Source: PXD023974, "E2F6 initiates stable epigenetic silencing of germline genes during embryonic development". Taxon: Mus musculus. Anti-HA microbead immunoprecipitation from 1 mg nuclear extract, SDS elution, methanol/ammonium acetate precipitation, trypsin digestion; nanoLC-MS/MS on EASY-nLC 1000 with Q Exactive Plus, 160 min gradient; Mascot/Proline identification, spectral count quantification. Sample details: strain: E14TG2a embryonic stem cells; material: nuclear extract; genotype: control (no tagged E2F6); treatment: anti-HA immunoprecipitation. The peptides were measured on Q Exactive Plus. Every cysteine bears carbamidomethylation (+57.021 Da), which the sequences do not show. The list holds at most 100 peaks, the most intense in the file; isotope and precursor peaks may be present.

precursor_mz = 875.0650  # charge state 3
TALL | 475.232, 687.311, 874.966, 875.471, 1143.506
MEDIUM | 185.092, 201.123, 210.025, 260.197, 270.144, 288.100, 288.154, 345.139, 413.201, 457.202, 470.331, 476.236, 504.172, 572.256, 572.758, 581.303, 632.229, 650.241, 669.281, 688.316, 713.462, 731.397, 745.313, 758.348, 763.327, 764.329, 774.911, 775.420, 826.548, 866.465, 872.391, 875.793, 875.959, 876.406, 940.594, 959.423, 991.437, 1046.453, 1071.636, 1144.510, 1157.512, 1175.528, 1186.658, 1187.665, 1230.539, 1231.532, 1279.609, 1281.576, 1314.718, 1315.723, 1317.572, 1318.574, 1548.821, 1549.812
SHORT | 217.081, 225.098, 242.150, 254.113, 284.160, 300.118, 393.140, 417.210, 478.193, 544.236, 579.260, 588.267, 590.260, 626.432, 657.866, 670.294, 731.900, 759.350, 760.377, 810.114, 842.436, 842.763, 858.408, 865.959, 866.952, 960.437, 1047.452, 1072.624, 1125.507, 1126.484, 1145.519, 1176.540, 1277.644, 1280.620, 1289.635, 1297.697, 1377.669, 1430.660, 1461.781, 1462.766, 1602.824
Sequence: SSMSEQILDTTLSSPSSNAPDPCAK [near certain, 99%]
Modifications: only the fixed ones
Chemical formula: C106H175N29O44S2
Monoisotopic mass: 2622.1789 Da
Error: -2.2 ppm
Explained intensity: 49%
Cleavages seen: 15 of 24
Residues the ladder does not order: S1-S4, E5-Q6, L8-D9, P22-K25
What each peak is: 185.092: int. SP, 201.123: y2-17, 217.081: int. SE, 242.150: int. QI, 270.144: int. LSS-18, 288.100: b3-18, 288.154: int. LSS, 345.139: int. SEQ, 393.140: b4, 457.202: int. PSSNA, 475.232: y4, 476.236: y4 iso1, 504.172: b5-18, 572.256: y11^2, 572.758: y11^2 iso1, 590.260: y5, 632.229: b6-18, 650.241: b6, 687.311: y6, 688.316: y6 iso1, 745.313: b7-18, 758.348: y7, 759.350: y7 iso1, 763.327: b7, 764.329: b7 iso1, 858.408: b8-18, 872.391: y8, 959.423: y9, 960.437: y9 iso1, 991.437: b9, 1046.453: y10, 1047.452: y10 iso1, 1125.507: y11-18, 1126.484: y11-17, 1143.506: y11, 1144.510: y11 iso1, 1145.519: y11 iso2, 1175.528: b11-18, 1176.540: b11-18 iso1, 1230.539: y12, 1231.532: y12 iso1, 1317.572: y13, 1318.574: y13 iso1, 1430.660: y14